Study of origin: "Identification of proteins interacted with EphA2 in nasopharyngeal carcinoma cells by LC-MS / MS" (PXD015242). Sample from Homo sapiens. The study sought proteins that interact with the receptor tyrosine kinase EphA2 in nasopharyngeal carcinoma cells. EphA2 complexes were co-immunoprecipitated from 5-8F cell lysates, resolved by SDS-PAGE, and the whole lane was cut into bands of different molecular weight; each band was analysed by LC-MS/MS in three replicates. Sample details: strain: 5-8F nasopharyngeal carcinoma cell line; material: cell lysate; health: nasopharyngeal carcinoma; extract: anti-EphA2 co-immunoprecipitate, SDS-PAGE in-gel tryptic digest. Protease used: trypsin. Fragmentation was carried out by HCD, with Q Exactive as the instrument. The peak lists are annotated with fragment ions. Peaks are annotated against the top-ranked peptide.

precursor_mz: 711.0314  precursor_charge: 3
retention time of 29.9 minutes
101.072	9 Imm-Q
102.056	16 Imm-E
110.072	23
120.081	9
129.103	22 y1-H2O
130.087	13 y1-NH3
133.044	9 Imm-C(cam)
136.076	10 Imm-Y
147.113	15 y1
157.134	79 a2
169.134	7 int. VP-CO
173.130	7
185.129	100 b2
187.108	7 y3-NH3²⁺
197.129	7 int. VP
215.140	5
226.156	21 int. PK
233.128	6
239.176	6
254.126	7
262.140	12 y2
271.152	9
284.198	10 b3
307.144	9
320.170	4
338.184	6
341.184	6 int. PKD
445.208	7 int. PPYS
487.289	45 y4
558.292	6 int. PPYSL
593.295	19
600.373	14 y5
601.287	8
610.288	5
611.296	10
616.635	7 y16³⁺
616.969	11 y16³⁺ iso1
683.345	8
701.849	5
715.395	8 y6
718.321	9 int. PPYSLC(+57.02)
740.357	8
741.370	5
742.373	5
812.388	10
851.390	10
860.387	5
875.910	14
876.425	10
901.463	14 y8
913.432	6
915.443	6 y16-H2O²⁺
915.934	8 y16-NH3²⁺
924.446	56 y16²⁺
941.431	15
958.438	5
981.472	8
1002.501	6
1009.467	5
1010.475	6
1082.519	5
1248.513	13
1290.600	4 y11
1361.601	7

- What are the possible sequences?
  1. AIVPPYSLC(+57.02)QTGEDLPKDK (prob. 0.99)